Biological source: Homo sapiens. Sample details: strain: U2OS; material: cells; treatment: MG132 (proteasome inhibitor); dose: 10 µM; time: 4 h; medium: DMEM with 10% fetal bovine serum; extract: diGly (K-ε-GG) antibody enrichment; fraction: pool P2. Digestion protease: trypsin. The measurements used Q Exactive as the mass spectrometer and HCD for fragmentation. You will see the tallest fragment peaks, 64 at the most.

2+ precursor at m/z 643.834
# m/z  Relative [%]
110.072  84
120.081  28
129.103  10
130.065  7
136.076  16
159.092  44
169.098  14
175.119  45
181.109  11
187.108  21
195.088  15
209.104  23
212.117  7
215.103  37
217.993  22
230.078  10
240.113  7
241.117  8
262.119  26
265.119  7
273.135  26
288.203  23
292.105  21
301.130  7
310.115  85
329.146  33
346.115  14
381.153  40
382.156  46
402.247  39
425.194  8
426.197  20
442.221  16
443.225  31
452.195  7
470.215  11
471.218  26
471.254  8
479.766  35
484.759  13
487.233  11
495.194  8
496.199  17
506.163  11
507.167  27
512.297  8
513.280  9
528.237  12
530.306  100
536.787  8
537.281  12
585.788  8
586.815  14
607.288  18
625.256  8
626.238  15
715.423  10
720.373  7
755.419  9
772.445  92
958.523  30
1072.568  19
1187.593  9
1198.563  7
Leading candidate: VDNWK(gg)QNLR
Estimated probability: 0.99
Modified residues: a diglycine remnant of ubiquitin on K5
Formula: C55H87N19O17
Theoretical neutral mass: 1285.6527 Da
Intensity explained: 44%
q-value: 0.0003
Protein: Ubiquitin carboxyl-terminal hydrolase 22 (USP22, Q9UPT9)
Residues: 31-39
Protein's organism: Homo sapiens
Fragment assignments: 175.119 y1, 288.203 y2, 402.247 y3, 530.306 y4, 772.445 y5, 958.523 y6, 479.766 y6 2+, 1072.568 y7, 536.787 y7 2+, 1187.593 y8, 215.103 b2, 329.146 b3, 512.297 y4-H2O, 513.280 y4-NH3, 755.419 y5-NH3, 471.254 y6-NH3 2+, 585.788 y8-NH3 2+, 187.108 a2, 230.078 internal-DN, 273.135 internal-NW-CO, 301.130 internal-NW, 159.092 imm(W)